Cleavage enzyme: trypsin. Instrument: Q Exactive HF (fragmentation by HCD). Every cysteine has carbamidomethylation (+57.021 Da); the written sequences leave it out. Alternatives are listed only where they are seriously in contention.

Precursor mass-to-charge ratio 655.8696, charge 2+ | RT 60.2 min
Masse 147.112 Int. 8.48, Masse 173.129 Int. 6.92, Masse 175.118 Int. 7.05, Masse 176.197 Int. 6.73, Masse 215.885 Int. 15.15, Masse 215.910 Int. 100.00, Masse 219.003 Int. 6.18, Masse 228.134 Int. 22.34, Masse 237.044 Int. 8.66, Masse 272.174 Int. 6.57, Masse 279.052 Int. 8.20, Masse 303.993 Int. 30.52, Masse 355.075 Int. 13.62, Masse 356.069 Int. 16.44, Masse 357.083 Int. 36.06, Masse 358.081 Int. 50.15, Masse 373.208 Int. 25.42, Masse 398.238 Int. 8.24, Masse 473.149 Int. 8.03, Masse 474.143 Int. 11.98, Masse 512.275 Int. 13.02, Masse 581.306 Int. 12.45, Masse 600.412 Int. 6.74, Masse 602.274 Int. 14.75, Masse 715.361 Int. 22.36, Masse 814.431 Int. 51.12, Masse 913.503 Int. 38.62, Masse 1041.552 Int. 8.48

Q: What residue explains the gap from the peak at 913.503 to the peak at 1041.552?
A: The gap equals 128.049 and corresponds to glutamine (Q), which has a residue mass of 128.059.

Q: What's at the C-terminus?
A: Lysine, i.e. K.

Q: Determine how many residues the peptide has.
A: 12 residues.

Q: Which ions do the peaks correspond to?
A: 147.112 = y1 | 373.208 = y3 | 602.274 = y5 | 715.361 = y6 | 814.431 = y7 | 913.503 = y8 | 1041.552 = y9 | 398.238 = b4 | 512.275 = y9-H2O++

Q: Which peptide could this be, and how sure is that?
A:
- LGVQVVINDPEK	99%

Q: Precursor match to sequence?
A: Taking 655.8694 as the calculated m/z, the error equals +0.4 ppm.

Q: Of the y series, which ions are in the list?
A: y1, y3, y5, y6, y7, y8 and y9.

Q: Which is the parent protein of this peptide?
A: T-complex protein 1 subunit alpha (tcp1, Q9W792), residues 249 to 260.

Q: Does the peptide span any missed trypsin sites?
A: Zero.